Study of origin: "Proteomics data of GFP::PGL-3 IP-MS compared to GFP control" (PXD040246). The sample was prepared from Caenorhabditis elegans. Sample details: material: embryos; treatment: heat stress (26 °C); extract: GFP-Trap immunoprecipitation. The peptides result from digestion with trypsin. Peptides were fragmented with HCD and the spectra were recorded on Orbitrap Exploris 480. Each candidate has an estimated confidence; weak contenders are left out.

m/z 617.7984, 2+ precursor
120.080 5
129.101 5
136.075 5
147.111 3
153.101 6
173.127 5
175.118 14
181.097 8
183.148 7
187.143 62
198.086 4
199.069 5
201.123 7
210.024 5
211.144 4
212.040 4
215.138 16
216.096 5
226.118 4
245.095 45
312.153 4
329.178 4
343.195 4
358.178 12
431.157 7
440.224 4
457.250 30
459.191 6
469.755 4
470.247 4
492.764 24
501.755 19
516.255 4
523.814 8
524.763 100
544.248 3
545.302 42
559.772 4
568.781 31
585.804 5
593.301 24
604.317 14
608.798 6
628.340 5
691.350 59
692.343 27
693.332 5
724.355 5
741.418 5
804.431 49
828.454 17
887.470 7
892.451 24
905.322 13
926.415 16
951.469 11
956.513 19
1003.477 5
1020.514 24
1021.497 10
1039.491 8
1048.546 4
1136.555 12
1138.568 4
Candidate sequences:
  ADPM[+15.9949]ISFPGQR	0.99
Modified residues: oxidation on M4
Molecular formula: C53H83N15O17S
Monoisotopic mass: 1233.5812 Da
Precursor error: +0.8 ppm
Intensity explained: 37%
Bonds covered: 7 of 10
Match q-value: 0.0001
Source protein: UNC-45 (unc-45, G5EG62)
Measured neutral mass: 1233.582 Da
Order taken from the database: A1-D2, P8-Q10
Fragment assignments:
120.080: immonium F
175.118: y1
358.178: PM[+15.9949]I internal
431.157: b4
440.224: y4-NH3
457.250: y4
492.764: y9-CH4SO^2
516.255: y9-NH3^2
524.763: y9^2
604.317: y5
691.350: y6
804.431: y7
887.470: y8-CH4SO
951.469: y8